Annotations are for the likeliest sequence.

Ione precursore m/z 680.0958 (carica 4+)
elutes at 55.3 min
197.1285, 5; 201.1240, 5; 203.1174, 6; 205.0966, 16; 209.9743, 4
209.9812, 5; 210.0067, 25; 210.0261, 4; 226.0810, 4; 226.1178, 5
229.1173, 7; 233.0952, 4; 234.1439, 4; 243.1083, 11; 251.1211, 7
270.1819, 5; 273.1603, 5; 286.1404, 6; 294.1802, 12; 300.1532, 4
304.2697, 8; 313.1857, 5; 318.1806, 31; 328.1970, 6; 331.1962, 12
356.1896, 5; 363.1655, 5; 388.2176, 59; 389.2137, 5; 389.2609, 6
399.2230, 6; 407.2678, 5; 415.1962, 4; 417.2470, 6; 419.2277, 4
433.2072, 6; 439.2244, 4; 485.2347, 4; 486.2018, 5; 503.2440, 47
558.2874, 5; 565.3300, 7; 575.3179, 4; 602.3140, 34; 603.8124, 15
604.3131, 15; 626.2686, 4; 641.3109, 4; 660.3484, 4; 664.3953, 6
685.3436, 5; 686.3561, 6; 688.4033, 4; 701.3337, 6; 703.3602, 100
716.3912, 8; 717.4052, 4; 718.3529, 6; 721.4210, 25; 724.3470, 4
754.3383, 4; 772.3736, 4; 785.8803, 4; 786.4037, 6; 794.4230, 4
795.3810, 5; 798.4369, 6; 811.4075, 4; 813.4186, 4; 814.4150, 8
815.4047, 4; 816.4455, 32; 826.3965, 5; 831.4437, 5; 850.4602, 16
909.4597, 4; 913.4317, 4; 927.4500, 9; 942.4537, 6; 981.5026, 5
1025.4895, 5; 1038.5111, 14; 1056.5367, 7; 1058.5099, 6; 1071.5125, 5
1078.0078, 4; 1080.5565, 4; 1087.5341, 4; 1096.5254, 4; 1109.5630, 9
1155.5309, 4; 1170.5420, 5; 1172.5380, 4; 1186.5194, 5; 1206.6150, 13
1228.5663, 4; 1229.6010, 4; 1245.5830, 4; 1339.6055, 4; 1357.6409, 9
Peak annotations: internal TV 201.1240 | b2 205.0966 | internal VE 229.1173 | internal MT 233.0952 | y2 234.1439 | internal NQ 243.1083 | internal GIV 270.1819 | internal VEG 286.1404 | internal EGL 300.1532 | y3-H2O 313.1857 | b3 318.1806 | y3 331.1962 | internal NQL 356.1896 | y4 388.2176 | internal GIVE 399.2230 | b4 417.2470 | internal MTTV 433.2072 | y5-H2O 485.2347 | y5 503.2440 | y6 602.3140 | y7-H2O 685.3436 | a7 688.4033 | y7 703.3602 | b7 716.3912 | y8-H2O 798.4369 | y8 816.4455 | y18-NH3++ 927.4500 | b18-H2O++ 942.4537
Best match: FGIVEGLMTTVHAMTANQLTVDGPSK
Confidence: 0.90
Mods: none
Formula: C118H193N31O38S2
Calculated monoisotopic mass: 2716.3564 Da
Share of listed intensity explained: 50%
Backbone bonds with an ion: 11 of 25
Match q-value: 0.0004
From protein: Glyceraldehyde-3-phosphate dehydrogenase (TGGT1_289690, S7UQ54)
Protein positions: 317-342
Residues the ladder does not order: F1-G2, E5-L7, M8-Q18, S25-K26

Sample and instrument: The sample analysed here came from Toxoplasma gondii GT1. Enzyme: trypsin. For these measurements the instrument was Q Exactive.